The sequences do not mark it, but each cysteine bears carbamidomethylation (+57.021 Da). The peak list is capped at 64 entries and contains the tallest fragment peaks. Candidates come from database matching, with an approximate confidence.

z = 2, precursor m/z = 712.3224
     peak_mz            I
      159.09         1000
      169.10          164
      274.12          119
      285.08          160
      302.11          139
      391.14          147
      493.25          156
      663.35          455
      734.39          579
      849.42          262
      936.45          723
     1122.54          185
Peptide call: WDWSDAAANFAR(+14.02), 35%; or another sequence or form, 65%
Identified fragments:
ion	m/z
y6	663.35
y7	734.39
y8	849.42
y9	936.45
y10	1122.54
b2	302.11
a2	274.12
imm(W)	159.09

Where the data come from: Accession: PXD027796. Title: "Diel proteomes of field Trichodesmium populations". Sample conditions: organism: Trichodesmium; material: colonies of mixed morphology; setting: open ocean surface, subtropical Atlantic; extract: SDS protein extract, tryptic digest. Protein cleavage by trypsin. Instrument used: Q Exactive HF.